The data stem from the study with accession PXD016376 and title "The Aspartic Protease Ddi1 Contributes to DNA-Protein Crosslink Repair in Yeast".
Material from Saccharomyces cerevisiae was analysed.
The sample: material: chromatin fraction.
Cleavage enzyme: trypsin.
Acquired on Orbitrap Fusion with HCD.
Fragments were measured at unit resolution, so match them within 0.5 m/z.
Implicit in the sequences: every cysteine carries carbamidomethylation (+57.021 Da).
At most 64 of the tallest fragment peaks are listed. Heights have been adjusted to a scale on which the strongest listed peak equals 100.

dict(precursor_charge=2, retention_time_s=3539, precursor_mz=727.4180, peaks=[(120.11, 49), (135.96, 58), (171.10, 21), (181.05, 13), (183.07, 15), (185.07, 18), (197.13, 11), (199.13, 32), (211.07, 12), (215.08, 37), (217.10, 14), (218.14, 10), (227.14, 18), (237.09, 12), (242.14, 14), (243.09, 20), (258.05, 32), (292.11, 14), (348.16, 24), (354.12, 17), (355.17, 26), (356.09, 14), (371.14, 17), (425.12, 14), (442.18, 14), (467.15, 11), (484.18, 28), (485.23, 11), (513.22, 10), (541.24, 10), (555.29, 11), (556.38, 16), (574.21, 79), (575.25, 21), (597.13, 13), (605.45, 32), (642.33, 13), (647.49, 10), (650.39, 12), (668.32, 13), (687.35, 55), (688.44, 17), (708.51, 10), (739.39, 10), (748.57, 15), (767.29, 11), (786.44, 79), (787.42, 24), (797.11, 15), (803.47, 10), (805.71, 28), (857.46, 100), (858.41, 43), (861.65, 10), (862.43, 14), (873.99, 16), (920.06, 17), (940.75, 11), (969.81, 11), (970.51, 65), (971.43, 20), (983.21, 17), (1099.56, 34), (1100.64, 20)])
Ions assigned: 135.96 (imm(Y)); 185.07 (y1+); 199.13 (a2+); 227.14 (b2+); 348.16 (y2+); 355.17 (b3+); 467.15 (b4-NH3+); 484.18 (b4+); 485.23 (b4+ isotope); 574.21 (y4+); 575.25 (y4+ isotope); 605.45 (y10-H2O++); 650.39 (b6-H2O+); 668.32 (b6+); 687.35 (y5+); 688.44 (y5+ isotope); 739.39 (a7+); 767.29 (b7+); 786.44 (y6+); 787.42 (y6+ isotope); 857.46 (y7+); 858.41 (y7+ isotope); 862.43 (b8-H2O+); 970.51 (y8+); 971.43 (y8+ isotope); 1099.56 (y9+); 1100.64 (y9+ isotope)
Top hit: LLQELAVIPEYR[Label:13C(6)15N(4)]
Confidence in the match: 0.99
PTMs: a heavy SILAC label on R12
Precursor error: -0.1 ppm
Intensity explained: 60%
Organism: Saccharomyces cerevisiae